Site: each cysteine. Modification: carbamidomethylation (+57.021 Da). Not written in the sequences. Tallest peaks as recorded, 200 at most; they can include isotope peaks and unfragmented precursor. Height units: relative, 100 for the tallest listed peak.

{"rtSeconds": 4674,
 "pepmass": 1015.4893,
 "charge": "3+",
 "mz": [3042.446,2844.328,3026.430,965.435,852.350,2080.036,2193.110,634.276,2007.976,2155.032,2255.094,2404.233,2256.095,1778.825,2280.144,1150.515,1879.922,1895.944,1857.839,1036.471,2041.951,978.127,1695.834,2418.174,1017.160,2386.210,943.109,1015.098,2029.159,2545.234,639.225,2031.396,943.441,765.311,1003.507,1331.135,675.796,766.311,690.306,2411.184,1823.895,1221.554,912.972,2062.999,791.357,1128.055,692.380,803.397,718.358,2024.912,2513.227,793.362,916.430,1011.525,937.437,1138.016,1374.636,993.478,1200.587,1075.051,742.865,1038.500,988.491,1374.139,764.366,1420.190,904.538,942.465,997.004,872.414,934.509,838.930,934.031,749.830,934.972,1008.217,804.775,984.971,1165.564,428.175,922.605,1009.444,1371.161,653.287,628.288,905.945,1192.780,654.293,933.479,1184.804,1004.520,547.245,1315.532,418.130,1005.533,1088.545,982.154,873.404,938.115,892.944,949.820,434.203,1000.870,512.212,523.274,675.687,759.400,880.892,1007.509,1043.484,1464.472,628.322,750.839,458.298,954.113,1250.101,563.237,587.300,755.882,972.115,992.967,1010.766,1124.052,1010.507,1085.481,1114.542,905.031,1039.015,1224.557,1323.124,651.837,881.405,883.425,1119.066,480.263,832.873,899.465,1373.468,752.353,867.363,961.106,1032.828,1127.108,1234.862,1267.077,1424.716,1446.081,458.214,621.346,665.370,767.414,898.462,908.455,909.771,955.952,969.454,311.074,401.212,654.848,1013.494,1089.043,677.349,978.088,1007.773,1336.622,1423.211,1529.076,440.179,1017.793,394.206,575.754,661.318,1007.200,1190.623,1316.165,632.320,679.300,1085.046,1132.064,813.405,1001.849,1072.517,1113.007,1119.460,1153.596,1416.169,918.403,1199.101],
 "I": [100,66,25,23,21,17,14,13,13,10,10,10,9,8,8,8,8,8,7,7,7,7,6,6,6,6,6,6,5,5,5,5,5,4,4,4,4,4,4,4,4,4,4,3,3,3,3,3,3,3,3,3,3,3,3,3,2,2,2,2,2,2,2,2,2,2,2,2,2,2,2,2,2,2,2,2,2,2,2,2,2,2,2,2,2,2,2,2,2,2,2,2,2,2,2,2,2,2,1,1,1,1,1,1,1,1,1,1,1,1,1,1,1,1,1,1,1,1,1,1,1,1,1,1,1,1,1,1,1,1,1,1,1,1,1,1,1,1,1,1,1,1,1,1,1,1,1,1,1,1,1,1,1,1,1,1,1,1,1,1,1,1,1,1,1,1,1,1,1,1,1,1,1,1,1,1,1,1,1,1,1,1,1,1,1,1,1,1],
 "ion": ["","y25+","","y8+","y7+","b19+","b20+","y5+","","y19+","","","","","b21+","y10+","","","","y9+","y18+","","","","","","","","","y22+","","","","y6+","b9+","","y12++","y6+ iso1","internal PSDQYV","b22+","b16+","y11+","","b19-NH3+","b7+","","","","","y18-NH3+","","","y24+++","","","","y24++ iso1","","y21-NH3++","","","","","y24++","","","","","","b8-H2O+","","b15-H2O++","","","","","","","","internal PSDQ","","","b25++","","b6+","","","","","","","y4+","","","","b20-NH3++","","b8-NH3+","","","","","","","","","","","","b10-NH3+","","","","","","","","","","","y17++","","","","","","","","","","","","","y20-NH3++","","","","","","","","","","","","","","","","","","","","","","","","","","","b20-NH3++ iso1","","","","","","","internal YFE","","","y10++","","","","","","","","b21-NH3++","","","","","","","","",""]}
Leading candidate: LSPSDQYVLGKPVYFEANALSMSQDER
Estimated confidence: near certain
Not ruled out: nothing close
Mods: none
Elemental formula: C134H206N34O45S
Calculated monoisotopic mass: 3043.4597 Da
Precursor mass error: -4.5 ppm
Explained intensity: 37%
Backbone bonds with an ion: 18 of 26
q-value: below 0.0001
Protein match: Zona pellucida sperm-binding protein 3 (zp3d.2, A0A8C9Y464)
Protein positions: 241-267

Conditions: The enzyme used for digestion was trypsin. Spectra from timsTOF Pro.